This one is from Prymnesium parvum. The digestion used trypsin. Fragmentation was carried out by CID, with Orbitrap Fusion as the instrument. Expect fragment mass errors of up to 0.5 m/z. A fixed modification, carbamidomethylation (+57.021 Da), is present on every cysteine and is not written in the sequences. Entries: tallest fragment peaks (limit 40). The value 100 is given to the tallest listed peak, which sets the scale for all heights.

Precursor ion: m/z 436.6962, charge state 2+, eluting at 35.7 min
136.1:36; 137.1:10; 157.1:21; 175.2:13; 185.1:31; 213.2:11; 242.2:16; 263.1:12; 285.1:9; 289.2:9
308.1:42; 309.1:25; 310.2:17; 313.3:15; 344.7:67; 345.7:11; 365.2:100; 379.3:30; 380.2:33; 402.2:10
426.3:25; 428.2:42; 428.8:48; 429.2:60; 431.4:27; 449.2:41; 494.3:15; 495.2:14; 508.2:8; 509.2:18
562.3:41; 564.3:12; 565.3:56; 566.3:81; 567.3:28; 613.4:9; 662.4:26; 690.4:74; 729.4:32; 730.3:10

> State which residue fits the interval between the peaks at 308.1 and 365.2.
The residue mass of glycine (G) is 57.0, which matches the gap of 57.1.

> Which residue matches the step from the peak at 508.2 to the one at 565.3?
Gap: 57.1 | Match: glycine (G) | Residue mass: 57.0

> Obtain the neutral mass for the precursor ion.
That works out to 871.378 Da: (m/z − 1.00728) × 2.

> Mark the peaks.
{"175.2": "y_1 +R", "379.3": "y_3 +GF", "508.2": "y_4 +E", "565.3": "y_5 +G", "308.1": "b_3 +SGY", "365.2": "b_4 +G", "494.3": "b_5 +E", "157.1": "y_1-H2O", "136.1": "imm. Y"}

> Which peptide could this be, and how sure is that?
SGYGEGFR (high, 99%)